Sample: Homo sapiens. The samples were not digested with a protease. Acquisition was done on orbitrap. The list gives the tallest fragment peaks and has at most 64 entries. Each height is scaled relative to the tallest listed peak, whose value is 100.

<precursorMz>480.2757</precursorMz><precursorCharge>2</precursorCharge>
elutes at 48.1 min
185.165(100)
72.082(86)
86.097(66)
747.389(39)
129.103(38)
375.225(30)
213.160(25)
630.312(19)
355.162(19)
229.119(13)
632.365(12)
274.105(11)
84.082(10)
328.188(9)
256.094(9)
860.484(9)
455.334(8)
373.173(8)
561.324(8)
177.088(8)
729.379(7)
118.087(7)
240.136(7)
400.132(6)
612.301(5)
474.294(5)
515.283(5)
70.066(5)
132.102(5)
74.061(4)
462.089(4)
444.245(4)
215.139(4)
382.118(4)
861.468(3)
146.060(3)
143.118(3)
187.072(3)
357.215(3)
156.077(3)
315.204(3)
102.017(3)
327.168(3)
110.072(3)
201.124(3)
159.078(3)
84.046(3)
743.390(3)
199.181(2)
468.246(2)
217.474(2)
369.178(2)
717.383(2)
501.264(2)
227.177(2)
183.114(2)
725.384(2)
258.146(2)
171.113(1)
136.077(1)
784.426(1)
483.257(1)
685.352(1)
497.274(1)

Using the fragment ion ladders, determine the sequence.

Precursor at m/z 480.2757 and 2+, hence neutral mass 958.537 Da.

y fragments, read from the C-terminus, starting with one water and one proton (19.018):
y1 118.087: +99.069 = V
y3 375.225: +257.138 = a gap consistent with E + K, or R + T
y4 474.294: +99.069 = V
y5 561.324: +87.030 = S
y6 632.365: +71.041 = A
y7 747.389: +115.024 = D
y8 860.484: +113.095 = L/I
What is left from the last y ion to MH+: 99.06 = V

The b-ion series, read from the N-terminus, with a start of 1.007 (one proton):
b2 213.160: +212.153 = a gap consistent with L/I + V
b3 328.188: +115.028 = D

These steps get as far as VLDASV<gap 257.138>V, leaving the gaps open. L stands for leucine or isoleucine, which have the same mass.

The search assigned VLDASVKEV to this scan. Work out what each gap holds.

KE accounts for the 257.138 gap (calc. 257.138).
Whole peptide: calculated 958.534 Da, measured 958.537.

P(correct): 99%
Assigned peaks:
y1	118.09
y3	375.23
y4	474.29
y5	561.32
y6	632.37
y7	747.39
y8	860.48
b2	213.16
b3	328.19
b7(2+)	357.22
y2-18	229.12
y7-18	729.38
b5-18	468.25
a2	185.17
internal-AS	159.08
internal-DA	187.07
internal-KE-18	240.14
internal-DAS-18	256.09
internal-KE	258.15
internal-DAS	274.11
internal-SVK	315.20
internal-DASV	373.17
internal-SVKE	444.25
V immonium	72.08
E-18 immonium	84.05
K-17 immonium	84.08
L/I immonium	86.10